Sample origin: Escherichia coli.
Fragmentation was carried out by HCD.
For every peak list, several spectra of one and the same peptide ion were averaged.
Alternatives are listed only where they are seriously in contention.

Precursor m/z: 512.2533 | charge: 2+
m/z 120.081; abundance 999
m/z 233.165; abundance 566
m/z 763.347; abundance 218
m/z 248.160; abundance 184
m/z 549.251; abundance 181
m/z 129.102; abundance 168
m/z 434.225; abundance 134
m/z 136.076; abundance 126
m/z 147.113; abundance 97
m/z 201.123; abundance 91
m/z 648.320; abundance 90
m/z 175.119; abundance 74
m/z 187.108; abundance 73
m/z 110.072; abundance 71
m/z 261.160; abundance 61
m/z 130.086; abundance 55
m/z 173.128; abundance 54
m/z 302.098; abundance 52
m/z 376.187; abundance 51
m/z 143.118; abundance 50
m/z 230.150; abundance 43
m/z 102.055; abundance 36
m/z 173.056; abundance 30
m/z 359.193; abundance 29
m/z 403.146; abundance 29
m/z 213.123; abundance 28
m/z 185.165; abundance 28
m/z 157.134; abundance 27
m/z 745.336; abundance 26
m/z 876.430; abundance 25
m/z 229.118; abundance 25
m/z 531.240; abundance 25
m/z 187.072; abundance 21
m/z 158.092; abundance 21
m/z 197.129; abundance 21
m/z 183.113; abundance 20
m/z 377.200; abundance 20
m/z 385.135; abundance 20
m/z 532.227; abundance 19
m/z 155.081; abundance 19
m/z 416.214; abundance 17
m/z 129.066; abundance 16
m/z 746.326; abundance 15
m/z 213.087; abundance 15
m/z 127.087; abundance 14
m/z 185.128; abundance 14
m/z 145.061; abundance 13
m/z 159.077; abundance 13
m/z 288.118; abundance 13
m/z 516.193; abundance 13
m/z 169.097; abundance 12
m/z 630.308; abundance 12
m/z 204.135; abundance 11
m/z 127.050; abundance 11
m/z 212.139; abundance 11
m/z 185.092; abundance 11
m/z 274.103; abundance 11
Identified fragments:
147.113	y1+
248.160	y2+
377.200	y3+
434.225	y4+
549.251	y5+
648.320	y6+
763.347	y7+
876.430	y8+
261.160	b2+
376.187	b3+
129.102	y1-H2O+
130.086	y1-NH3+
230.150	y2-H2O+
359.193	y3-H2O+
416.214	y4-H2O+
531.240	y5-H2O+
532.227	y5-NH3+
630.308	y6-H2O+
745.336	y7-H2O+
746.326	y7-NH3+
233.165	a2+
145.061	internal N(deam)G-CO
159.077	internal GE-CO
173.056	internal N(deam)G
187.072	internal GE
201.123	internal ID-CO
229.118	internal ID
288.118	internal GET
302.098	internal N(deam)GE
403.146	internal N(deam)GET
102.055	imm(E)
120.081	imm(F)
Best match: FIDVN(deam)GETK
Estimated probability: 99%
Runners-up: nothing close
Modifications: deamidation on N5
Elemental formula: C45H70N10O17
Theoretical neutral mass: 1022.4920 Da
Bond coverage: 8 of 8